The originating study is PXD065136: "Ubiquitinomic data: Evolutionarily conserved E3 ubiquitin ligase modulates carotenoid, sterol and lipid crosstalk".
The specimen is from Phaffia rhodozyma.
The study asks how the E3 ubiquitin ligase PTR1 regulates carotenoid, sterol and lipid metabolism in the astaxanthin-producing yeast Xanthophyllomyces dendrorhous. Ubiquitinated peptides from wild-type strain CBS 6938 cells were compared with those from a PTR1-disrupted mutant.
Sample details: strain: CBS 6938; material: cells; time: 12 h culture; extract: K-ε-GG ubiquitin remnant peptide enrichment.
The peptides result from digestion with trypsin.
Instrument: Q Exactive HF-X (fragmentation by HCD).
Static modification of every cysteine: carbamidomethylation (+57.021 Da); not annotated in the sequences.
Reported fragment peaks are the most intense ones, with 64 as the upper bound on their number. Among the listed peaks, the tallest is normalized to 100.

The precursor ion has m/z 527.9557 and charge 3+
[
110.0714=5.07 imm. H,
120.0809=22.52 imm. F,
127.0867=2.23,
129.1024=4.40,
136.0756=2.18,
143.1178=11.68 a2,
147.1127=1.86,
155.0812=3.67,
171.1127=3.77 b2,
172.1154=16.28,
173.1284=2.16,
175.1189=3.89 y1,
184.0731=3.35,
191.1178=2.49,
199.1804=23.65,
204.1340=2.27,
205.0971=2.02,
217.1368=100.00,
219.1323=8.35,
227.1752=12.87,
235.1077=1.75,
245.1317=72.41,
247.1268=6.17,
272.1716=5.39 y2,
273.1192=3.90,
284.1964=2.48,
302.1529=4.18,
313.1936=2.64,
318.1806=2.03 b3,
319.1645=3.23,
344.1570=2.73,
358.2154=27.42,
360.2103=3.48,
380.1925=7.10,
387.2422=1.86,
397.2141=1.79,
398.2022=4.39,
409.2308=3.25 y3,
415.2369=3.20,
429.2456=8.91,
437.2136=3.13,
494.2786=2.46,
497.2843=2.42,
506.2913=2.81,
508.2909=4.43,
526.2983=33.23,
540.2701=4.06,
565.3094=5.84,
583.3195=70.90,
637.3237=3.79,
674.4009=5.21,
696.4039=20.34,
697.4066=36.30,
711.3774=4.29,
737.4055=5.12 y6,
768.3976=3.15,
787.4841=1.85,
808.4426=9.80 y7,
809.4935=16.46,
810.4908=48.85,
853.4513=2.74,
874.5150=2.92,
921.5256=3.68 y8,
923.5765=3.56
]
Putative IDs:
- GLFASNAIATQVHPR, probability 90%
Error: +1.9 ppm
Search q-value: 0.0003
Protein: chitin synthase (A0A0F7SQE5)
Location: 576-590
Protein's organism: Phaffia rhodozyma
Neutral mass: 1580.845 Da
Looks chimeric with: MILIGPPGAGK/2 at m/z 527.31, with y1 147.11, y2 204.13, b2 245.13, b3 358.22, y5 429.25, y6 526.30, y7 583.32, y8 696.40, y9 809.49